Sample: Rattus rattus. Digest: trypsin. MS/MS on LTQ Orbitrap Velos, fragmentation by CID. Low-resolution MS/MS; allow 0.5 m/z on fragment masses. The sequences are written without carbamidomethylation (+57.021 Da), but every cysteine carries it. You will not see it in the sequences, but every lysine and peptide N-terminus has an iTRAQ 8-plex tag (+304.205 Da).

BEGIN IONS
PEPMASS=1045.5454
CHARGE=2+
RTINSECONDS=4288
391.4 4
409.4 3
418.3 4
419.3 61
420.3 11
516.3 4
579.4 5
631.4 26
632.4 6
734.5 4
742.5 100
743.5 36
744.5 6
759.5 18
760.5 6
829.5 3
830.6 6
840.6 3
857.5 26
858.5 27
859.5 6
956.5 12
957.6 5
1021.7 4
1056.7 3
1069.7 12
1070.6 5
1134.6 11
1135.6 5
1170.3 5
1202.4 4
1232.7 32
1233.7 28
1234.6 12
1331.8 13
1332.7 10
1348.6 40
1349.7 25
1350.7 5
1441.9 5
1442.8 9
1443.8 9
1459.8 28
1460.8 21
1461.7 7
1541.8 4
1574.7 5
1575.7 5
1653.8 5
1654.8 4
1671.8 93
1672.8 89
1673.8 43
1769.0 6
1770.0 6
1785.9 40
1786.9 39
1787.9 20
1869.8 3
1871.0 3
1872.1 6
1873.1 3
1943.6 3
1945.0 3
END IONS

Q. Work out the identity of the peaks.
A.
  409.4 y_3
  579.4 y_5
  742.5 y_6
  857.5 y_7
  956.5 y_8
  1069.7 y_9
  1232.7 y_10
  1331.8 y_11
  1459.8 y_12
  1574.7 y_13
  1671.8 y_14
  419.3 b_1
  516.3 b_2
  631.4 b_3
  759.5 b_4
  858.5 b_5
  1021.7 b_6
  1134.6 b_7
  1348.6 b_9
  1441.9 y_12-H2O
  1442.8 y_12-NH3
  1653.8 y_14-H2O
  830.6 a_5
  420.3 b_1 isotope
  632.4 b_3 isotope
  743.5 y_6 isotope
  760.5 b_4 isotope
  859.5 b_5 isotope
  957.6 y_8 isotope
  1070.6 y_9 isotope
  1135.6 b_7 isotope
  1332.7 y_11 isotope
  1349.7 b_9 isotope
  1443.8 y_12-NH3 isotope
  1460.8 y_12 isotope
  1575.7 y_13 isotope
  1672.8 y_14 isotope

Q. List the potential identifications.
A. NPDQVYLVDYGLAYR - 0.99

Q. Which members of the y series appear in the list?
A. y3, y5, y6, y7, y8, y9, y10, y11, y12, y13 and y14.

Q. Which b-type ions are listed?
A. b1, b2, b3, b4, b5, b6, b7 and b9.